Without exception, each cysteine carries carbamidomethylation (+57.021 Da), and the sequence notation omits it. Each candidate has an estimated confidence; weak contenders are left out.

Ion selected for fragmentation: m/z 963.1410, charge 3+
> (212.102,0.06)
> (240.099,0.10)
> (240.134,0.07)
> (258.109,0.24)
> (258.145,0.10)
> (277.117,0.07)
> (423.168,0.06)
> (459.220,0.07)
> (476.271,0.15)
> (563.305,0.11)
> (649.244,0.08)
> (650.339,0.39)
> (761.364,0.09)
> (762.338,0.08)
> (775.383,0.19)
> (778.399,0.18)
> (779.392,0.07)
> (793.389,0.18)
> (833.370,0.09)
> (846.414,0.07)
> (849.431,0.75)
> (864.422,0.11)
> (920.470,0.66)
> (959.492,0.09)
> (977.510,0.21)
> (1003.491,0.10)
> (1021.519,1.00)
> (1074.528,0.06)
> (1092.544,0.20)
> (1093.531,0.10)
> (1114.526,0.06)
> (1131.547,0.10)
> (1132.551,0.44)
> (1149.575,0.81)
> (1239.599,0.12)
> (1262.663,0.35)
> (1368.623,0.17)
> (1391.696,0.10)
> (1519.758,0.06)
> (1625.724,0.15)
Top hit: EKLCYVALDFEQEIQTAAQSSSLEK
ID confidence: 0.99
Formula: C125H199N31O45S | Monoisotopic mass: 2886.3957 Da | Error: +1.9 ppm | Share of listed intensity explained: 90% | Bonds covered: 17 of 24 | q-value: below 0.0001 | Precursor neutral mass: 2886.401 Da | Stretches of unproven order: E1-K2, L3-V6, S22-K25
Marked peaks:
ion	m/z
y4	476.27
y5 +S	563.31
y6 +S	650.34
y7 +Q	778.40
y8 +A	849.43
y9 +A	920.47
y10 +T	1021.52
y11 +Q	1149.58
y12 +I	1262.66
y13 +E	1391.70
y14 +Q	1519.76
b2 +EK	258.15
b6	793.39
b7 +A	864.42
b8 +L	977.51
b9 +D	1092.54
b10 +F	1239.60
b13 +EQE	1625.72
y7-NH3	761.36
y10-H2O	1003.49
y11-H2O	1131.55
y11-NH3	1132.55
b2-H2O	240.13
b6-H2O	775.38
b7-H2O	846.41
b8-H2O	959.49
b9-H2O	1074.53
int(EQ-H2O)	240.10
int(EQ)	258.11
int(FE)	277.12
int(CYV)	423.17

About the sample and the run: Sample from Sordaria macrospora. Recorded for this sample: strain: R19027 (wild type); genotype: wild type; genome: PRJNA391581; material: mycelium; time: 7 days; medium: BMM liquid medium; method: trypsin digestion, pH 8. Proteins were subjected to digestion with trypsin.